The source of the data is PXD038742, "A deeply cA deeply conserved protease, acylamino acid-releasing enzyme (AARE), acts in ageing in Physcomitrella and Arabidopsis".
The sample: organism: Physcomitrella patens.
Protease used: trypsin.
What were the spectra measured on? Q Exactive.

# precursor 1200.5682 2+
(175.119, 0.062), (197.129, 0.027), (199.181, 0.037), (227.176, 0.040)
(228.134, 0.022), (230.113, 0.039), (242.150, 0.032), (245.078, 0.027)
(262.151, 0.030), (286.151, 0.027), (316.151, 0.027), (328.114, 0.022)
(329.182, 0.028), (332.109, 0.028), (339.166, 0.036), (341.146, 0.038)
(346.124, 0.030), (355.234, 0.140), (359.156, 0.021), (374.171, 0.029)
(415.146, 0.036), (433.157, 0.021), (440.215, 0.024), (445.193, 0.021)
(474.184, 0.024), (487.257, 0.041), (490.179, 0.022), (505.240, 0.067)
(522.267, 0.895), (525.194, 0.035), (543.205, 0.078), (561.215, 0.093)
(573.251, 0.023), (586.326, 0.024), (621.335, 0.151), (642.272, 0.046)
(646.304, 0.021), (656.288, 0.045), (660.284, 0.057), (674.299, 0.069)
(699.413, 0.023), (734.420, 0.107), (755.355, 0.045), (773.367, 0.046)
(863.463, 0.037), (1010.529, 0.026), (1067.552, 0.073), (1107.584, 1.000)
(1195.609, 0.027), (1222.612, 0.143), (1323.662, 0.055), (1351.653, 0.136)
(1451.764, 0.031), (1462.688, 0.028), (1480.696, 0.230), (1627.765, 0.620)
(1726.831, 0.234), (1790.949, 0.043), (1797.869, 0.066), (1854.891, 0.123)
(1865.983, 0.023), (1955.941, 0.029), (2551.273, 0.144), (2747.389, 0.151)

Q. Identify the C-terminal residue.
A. That is arginine (R).

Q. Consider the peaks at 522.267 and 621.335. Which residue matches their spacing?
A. Subtraction gives 99.068, which matches the residue mass of valine (V) (99.068).

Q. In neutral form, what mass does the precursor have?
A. Mass (neutral) 2399.122 Da, computed as (m/z − 1.00728) × 2.

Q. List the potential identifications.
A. ISDETGAVFEEDPFELVPYSR 99%

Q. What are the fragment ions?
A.
175.119  y1
197.129  int. VP
228.134  int. GAV
230.113  int. TGA
245.078  int. DE
262.151  y2
316.151  b3
328.114  int. DET-H2O
329.182  int. TGAV
332.109  int. SDE
346.124  int. DET
359.156  int. ETGA
374.171  int. PFE
433.157  int. SDET
445.193  b4
487.257  int. PFEL
505.240  y4-NH3
522.267  y4
586.326  int. PFELV
621.335  y5
646.304  a7
656.288  b7-H2O
674.299  b7
734.420  y6
755.355  b8-H2O
773.367  b8
863.463  y7
1010.529  y8
1107.584  y9
1222.612  y10
1351.653  y11
1462.688  y12-H2O
1480.696  y12
1627.765  y13
1726.831  y14
1797.869  y15
1854.891  y16
1955.941  y17

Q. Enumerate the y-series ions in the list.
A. y1, y2, y4, y5, y6, y7, y8, y9, y10, y11, y12, y13, y14, y15, y16 and y17.

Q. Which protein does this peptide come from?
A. AAA+ ATPase domain-containing protein (LOC112290807, A0A2K1JMH4, Physcomitrium patens), residues 1377 to 1397.